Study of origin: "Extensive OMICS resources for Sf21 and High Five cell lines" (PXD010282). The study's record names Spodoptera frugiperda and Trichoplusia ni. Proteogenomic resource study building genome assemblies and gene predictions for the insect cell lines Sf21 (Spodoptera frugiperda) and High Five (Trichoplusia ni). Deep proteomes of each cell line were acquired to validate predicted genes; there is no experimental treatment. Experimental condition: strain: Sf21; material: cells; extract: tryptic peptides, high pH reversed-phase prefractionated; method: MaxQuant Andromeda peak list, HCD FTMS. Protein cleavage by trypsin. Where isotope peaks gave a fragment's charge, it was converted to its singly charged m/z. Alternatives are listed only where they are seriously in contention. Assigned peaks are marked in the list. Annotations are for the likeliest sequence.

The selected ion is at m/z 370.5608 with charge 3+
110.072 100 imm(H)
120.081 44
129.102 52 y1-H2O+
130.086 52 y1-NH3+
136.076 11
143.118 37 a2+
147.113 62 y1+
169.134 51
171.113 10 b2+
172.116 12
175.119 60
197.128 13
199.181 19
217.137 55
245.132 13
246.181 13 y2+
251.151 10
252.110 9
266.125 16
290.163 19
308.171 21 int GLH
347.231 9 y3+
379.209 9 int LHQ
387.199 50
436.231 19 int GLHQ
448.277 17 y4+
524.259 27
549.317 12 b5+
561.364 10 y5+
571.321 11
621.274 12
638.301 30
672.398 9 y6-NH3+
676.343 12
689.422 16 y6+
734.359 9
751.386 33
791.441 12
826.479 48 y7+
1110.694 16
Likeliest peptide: LGLHQITTVK [firm]
Mods: none
Molecular formula: C50H88N14O14
Monoisotopic mass: 1108.6604 Da
Precursor error: +0.1 ppm
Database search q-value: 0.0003
Neutral mass: 1108.661 Da